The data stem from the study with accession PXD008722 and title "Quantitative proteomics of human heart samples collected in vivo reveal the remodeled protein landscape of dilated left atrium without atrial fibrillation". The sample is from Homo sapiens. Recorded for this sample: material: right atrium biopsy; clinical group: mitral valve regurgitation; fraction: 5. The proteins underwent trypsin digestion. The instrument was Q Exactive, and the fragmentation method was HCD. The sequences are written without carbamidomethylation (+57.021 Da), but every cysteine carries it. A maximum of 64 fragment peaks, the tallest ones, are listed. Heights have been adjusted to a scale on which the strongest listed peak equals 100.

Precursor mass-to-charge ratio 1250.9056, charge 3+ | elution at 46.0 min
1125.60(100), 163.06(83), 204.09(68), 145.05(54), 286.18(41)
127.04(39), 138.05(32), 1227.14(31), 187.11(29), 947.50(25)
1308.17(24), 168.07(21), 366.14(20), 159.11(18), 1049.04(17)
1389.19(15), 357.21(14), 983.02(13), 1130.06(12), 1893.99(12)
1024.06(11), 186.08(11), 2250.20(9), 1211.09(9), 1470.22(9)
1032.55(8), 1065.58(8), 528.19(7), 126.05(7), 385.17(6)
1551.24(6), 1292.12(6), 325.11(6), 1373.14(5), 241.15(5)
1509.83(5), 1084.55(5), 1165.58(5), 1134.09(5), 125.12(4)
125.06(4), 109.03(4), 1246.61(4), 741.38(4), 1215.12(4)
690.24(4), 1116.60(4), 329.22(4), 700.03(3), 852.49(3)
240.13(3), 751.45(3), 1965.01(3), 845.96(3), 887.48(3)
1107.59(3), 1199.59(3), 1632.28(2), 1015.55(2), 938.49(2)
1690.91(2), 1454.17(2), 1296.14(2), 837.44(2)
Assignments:
mz,ion
751.45,y6
852.49,y7
1690.91,y16
845.96,y16++
187.11,b2
286.18,b3
357.21,b4
741.38,b8
837.44,y16-NH3++
159.11,a2
329.22,a4
138.05,ox HexNAc fragment
168.07,ox HexNAc-2H2O
186.08,ox HexNAc-H2O
204.09,ox HexNAc
366.14,ox HexHexNAc
528.19,ox Hex2HexNAc
1024.06,Y0++
1125.60,Y1++
1227.14,Y2++
1308.17,Y3++
1389.19,Y4++
1470.22,Y5++
2250.20,Y1
240.13,internal-APA
385.17,internal-PATD
Match: SVVAPATDGGLN(HexNAc2Hex8)LTSTFLRK at M+1
Confidence in the match: good
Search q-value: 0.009
Protein match: Prostaglandin-H2 D-isomerase (PTGDS, P41222)
Protein positions: 67-86
Protein's organism: Homo sapiens